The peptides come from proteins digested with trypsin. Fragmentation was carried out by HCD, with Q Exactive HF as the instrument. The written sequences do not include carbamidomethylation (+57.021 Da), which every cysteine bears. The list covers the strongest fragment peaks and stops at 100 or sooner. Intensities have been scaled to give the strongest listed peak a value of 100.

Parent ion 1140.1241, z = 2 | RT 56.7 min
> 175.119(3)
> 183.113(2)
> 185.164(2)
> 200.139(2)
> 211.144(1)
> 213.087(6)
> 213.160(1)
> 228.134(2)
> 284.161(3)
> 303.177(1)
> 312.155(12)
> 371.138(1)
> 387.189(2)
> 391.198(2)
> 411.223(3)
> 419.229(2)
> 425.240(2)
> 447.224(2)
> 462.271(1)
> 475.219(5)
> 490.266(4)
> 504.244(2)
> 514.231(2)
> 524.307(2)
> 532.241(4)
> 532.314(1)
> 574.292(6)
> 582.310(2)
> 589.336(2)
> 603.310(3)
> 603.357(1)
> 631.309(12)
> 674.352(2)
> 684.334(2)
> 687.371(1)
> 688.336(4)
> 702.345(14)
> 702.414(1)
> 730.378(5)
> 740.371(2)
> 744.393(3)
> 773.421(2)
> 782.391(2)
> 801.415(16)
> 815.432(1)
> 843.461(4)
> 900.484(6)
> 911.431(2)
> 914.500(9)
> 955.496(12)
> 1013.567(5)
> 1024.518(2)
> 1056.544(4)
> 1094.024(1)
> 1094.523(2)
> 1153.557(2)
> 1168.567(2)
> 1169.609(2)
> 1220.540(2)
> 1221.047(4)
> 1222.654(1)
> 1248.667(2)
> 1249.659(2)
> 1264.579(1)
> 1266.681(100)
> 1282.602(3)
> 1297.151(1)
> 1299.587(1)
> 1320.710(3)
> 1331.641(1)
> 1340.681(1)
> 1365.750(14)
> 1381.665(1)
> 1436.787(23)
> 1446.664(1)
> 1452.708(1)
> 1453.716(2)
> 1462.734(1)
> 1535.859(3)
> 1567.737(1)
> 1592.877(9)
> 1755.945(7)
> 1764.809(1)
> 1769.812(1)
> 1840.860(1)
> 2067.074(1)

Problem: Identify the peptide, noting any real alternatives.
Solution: {"VIPDVYGVAVPLTPAVNPSTNR": "99%"}

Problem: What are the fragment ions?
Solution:
- 1266.681: y12
- 1436.787: y14
- 1365.750: y13
- 312.155: int(PDV)
- 955.496: y9
- 631.309: int(PDVYGV)
- 1592.877: y16
- 914.500: b9
- 1755.945: y17
- 574.292: y5
- 213.087: int(PD)
- 1013.567: b10
- 475.219: int(PDVY)
- 688.336: y6
- 532.241: int(PDVYG)
- 1056.544: y10
- 843.461: b8
- 1535.859: y15
- 744.393: b7
- 175.119: y1
- 1249.659: y12-NH3
- 524.307: b5
- 228.134: int(GVA)
- 391.198: int(YGVA)
- 419.229: int(VYGV)
- 185.164: a2
- 425.240: b4
- 1248.667: y12-H2O
- 213.160: b2
- 687.371: b6
- 211.144: int(IP)
- 2067.074: y20